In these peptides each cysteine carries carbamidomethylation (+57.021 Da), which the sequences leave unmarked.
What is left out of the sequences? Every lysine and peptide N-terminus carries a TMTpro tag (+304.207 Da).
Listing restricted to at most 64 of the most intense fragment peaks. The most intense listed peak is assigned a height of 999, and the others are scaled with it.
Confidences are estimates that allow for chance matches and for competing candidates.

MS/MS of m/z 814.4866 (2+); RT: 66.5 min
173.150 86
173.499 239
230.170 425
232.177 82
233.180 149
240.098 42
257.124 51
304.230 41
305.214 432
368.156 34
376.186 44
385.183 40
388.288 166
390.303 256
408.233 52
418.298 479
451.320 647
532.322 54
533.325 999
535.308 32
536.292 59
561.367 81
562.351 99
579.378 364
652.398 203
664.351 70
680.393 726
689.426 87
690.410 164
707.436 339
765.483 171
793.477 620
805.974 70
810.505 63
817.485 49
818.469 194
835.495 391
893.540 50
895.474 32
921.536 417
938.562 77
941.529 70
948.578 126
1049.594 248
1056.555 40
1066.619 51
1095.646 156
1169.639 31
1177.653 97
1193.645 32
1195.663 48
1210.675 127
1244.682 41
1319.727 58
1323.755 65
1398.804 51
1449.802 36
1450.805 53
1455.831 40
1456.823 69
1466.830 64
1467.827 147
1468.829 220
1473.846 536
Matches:
1. LDFIQQQK (confidence 99%)
Modified residues: only the fixed ones; Chemical formula: C62[13C]14H124N14[15N]4O20; Calculated monoisotopic mass: 1626.9590 Da; Precursor mass error: -0.2 ppm; Cleavages seen: 7 of 7; Protein match: Olfactory marker protein (Omp, P08523)
Ion assignments: int. QQ = 257.124; tag ion = 305.214; int. DFI = 376.186; int. QQQ = 385.183; a1 = 390.303; b1 = 418.298; y1 = 451.320; b2 = 533.325; y2-H2O = 561.367; y2-NH3 = 562.351; y2 = 579.378; a3 = 652.398; b3 = 680.393; y3-H2O = 689.426; y3-NH3 = 690.410; y3 = 707.436; a4 = 765.483; b4 = 793.477; precursor-NH3++ = 805.974; y4-H2O = 817.485; y4-NH3 = 818.469; y4 = 835.495; a5 = 893.540; b5 = 921.536; y5 = 948.578; b6 = 1049.594; y6 = 1095.646; b7 = 1177.653; y7-NH3 = 1193.645; y7 = 1210.675

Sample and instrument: Sample: Rattus norvegicus. Conditions of this sample: material: whole brain. The protein sample was treated with trypsin for digestion. Peptides were fragmented with HCD and the spectra were recorded on Orbitrap Fusion.